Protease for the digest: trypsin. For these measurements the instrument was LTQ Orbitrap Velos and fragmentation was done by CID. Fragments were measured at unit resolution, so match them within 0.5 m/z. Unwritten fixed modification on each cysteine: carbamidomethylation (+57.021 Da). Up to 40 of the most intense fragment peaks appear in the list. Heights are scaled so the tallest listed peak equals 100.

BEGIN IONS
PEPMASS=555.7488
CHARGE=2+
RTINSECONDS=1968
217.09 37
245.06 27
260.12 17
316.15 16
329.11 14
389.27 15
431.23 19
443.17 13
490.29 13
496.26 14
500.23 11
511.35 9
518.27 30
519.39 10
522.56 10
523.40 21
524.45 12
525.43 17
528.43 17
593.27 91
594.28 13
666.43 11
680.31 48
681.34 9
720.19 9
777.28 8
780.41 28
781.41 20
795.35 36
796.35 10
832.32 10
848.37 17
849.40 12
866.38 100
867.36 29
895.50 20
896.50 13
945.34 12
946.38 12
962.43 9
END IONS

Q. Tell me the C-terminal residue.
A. H = histidine.

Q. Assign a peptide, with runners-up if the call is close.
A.
- MLADSPPQDH - secure, 99%

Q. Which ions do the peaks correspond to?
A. 217.09 -> a2, 245.06 -> b2, 316.15 -> b3, 431.23 -> b4, 490.29 -> y9++ or a5, 496.26 -> y4, 500.23 -> b5-H2O, 518.27 -> b5, 519.39 -> b5 isotope, 593.27 -> y5, 594.28 -> y5 isotope, 680.31 -> y6, 681.34 -> y6 isotope, 795.35 -> y7, 796.35 -> y7 isotope, 848.37 -> y8-H2O, 866.38 -> y8, 867.36 -> y8 isotope, 962.43 -> y9-NH3

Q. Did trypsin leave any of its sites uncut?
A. No.

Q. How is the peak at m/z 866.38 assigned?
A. m/z 866.38 is assigned as y8, that is, the last 8 residues (ADSPPQDH), charge 1+.